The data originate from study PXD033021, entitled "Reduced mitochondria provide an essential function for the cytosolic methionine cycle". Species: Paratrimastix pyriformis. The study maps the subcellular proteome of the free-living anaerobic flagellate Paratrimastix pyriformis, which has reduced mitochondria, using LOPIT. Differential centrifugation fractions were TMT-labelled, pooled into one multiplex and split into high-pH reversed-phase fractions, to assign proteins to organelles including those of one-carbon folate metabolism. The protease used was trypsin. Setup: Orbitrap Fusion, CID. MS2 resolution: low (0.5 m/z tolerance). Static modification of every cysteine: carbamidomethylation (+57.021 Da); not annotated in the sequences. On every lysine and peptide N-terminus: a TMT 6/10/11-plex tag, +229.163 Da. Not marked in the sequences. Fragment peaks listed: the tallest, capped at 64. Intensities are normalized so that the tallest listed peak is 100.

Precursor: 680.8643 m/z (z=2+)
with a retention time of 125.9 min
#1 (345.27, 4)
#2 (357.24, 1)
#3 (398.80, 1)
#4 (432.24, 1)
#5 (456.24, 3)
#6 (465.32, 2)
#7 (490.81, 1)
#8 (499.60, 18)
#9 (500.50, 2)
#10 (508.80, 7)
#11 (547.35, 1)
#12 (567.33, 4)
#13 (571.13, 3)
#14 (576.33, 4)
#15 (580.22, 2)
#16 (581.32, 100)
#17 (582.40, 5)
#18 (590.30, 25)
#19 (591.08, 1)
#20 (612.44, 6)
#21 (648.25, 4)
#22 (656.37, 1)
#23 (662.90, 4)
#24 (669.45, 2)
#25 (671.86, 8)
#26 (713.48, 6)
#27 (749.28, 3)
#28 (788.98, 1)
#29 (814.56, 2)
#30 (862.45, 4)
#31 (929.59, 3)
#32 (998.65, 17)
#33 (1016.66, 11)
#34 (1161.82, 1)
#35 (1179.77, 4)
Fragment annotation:
- y2, 345.27
- y3, 432.24
- y5, 648.25
- y6, 749.28
- y7, 862.45
- b3, 499.60
- b4, 612.44
- b5, 713.48
- b6, 814.56
- b7, 929.59
- b8, 1016.66
- b9, 1179.77
- b8-H2O, 998.65
- parent-H2O^2, 671.86
- b3 isotope, 500.50
Candidates:
- VAVLTTDSYY - very strong
Chemical formula: C60[13C]4H98N11[15N]O20
Precursor mass error: +1.1 ppm
Share of listed intensity explained: 35%
Bond coverage: 7 of 9
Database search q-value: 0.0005
From protein: Amino acid abc transporter (PAPYR_7863, A0ABQ8UC25)
Protein's organism: Paratrimastix pyriformis
Observed mass: 1359.714 Da
Peptide ends: one end was not made by the enzyme
Residues the ladder does not order: V1-V3